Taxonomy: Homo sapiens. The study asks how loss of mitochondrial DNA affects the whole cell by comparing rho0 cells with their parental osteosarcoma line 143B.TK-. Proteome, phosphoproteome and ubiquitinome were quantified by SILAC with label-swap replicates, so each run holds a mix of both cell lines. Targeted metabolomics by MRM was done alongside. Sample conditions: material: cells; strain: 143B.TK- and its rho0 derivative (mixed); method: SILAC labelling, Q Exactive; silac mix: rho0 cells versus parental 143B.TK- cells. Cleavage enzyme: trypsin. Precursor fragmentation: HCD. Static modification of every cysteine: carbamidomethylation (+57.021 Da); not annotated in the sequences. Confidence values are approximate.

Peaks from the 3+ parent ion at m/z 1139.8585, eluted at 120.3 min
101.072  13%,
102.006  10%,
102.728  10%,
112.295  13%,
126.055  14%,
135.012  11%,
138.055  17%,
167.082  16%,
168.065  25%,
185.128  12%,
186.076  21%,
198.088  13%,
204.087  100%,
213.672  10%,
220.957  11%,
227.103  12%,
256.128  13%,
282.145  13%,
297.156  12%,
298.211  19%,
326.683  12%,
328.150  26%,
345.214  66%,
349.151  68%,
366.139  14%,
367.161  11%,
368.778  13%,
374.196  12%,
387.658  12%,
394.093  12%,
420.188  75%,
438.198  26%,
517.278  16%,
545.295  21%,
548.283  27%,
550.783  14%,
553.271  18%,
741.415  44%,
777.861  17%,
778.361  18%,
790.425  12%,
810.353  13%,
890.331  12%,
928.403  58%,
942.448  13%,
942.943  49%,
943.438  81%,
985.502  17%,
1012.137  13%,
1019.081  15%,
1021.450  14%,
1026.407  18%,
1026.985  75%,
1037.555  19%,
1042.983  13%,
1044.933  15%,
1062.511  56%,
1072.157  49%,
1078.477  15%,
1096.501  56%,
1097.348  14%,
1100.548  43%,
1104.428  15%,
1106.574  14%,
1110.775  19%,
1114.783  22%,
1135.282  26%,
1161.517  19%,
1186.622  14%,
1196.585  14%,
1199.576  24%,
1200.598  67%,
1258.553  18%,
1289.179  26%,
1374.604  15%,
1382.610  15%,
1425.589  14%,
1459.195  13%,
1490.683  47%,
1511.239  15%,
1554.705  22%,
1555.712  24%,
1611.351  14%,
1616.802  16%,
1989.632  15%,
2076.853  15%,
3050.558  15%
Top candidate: [Gln->pyro-Glu]-QAPSAPETGGAGASEAPAPTGGEDGAGAETTPVAEPTK
Estimated confidence: 0.90
Competing matches: none
Modifications: cyclisation to pyroglutamate on the N-terminus
Intensity explained: 39%
Protein match: Rho guanine nucleotide exchange factor 10 (ARHGEF10, O15013)
Species: Homo sapiens
Neutral mass: 3416.554 Da
Residues the ladder does not order: Q1-S4, P6-A13, S14-E15, P17-A18, P19-A26, G27-T31, P32-V33, A34-E35, P36-K38
Ion assignments: imm. Q 101.072, internal APS 256.128, internal PET 328.150, y3 345.214, b4-H2O 349.151, b4 367.161, b5-H2O 420.188, b5 438.198, y5 545.295, y7 741.415, y16-H2O 2+ 777.861, y16-NH3 2+ 778.361, y20 2+ 942.943, y20 2+ 13C 943.438, y22 2+ 1026.985, y23 2+ 1062.511, b13 1078.477, y12 1200.598, y33 2+ 1490.683, y16-NH3 1555.712